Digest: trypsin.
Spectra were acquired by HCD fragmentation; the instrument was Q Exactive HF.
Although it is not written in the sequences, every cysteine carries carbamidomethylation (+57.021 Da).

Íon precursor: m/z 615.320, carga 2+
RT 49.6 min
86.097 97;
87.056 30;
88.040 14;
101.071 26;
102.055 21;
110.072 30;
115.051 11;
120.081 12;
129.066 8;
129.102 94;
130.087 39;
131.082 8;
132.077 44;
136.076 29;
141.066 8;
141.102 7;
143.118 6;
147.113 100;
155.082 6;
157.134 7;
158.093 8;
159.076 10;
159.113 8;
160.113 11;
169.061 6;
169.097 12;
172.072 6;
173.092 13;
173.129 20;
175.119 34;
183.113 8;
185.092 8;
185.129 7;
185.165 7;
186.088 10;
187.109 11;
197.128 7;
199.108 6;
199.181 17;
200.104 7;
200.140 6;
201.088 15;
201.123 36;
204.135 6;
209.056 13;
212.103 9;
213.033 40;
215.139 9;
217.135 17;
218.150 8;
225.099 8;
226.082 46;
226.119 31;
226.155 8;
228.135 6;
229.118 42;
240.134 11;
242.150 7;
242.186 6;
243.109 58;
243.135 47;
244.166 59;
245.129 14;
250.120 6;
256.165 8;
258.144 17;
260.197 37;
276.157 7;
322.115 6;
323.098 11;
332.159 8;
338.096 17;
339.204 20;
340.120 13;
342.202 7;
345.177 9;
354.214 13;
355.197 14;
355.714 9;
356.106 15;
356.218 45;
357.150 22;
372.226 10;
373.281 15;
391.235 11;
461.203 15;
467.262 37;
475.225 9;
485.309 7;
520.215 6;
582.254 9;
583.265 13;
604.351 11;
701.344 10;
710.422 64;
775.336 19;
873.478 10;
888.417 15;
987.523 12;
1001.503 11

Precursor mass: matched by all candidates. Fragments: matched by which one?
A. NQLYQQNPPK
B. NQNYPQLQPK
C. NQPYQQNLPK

(B)
Tally of matched b and y ions: 4 for A, 11 for B and 4 for C.

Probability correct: 0.99
Matched peaks: y1 at 147.113, imm L/I at 86.097, y1-H2O at 129.102, y6 at 710.422, y2 at 244.166, b2 at 243.109, b2-NH3 at 226.082, y1-NH3 at 130.087, internal PQLQ at 467.262, a1 at 87.056, imm Y at 136.076, imm Q at 101.071, b3 at 357.150, internal PQL at 339.204, y3-NH3 at 355.197, y3-H2O at 354.214, y8 at 987.523, y7 at 873.478, y3 at 372.226, y6^2 at 355.714, b2-H2O at 225.099, y2-H2O at 226.155, y4 at 485.309, b4 at 520.215